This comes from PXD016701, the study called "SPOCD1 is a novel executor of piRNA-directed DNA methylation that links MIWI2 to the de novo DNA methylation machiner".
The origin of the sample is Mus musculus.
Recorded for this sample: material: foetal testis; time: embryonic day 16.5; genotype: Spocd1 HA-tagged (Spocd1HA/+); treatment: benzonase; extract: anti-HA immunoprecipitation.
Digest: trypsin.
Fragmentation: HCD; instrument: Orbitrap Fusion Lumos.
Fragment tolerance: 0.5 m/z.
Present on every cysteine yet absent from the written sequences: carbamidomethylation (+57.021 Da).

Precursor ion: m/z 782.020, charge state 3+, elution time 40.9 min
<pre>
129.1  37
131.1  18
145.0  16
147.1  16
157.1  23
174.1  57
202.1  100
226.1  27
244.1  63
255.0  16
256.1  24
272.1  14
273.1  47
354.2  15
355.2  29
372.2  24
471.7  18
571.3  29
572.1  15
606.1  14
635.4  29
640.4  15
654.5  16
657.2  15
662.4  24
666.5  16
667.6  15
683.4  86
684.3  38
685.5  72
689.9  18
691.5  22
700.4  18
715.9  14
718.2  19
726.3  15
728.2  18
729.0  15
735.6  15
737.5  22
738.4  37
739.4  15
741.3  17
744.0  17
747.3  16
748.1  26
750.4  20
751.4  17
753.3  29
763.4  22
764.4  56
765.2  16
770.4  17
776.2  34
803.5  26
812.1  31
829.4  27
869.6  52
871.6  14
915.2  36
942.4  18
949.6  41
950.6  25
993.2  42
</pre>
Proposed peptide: NSASSCDQEHQSALEEAKQPK
How sure: high, 99%
Formula: C93H150N30O39S
Theoretical neutral mass: 2343.0397 Da
Bonds covered: 16 of 20
From protein: SPARC-related modular calcium-binding protein 2 (Smoc2, Q8CD91)
Residues: 211-231
Protein's organism: Mus musculus
Residues the ladder does not order: N1-S2, H10-S12, A17-K18
Marked peaks: 129.1: y1-H2O, 147.1: y1, 174.1: a2, 202.1: b2, 226.1: y2-H2O, 244.1: y2, 255.0: b3-H2O, 256.1: b3-NH3, 273.1: b3, 354.2: y3-H2O, 355.2: y3-NH3, 372.2: y3, 571.3: y5, 666.5: b12²⁺, 683.4: y12²⁺, 700.4: y6, 748.1: y13²⁺, 776.2: prec-H2O³⁺, 812.1: y14²⁺, 829.4: y7, 869.6: y15²⁺, 942.4: y8, 949.6: y16²⁺, 993.2: y17²⁺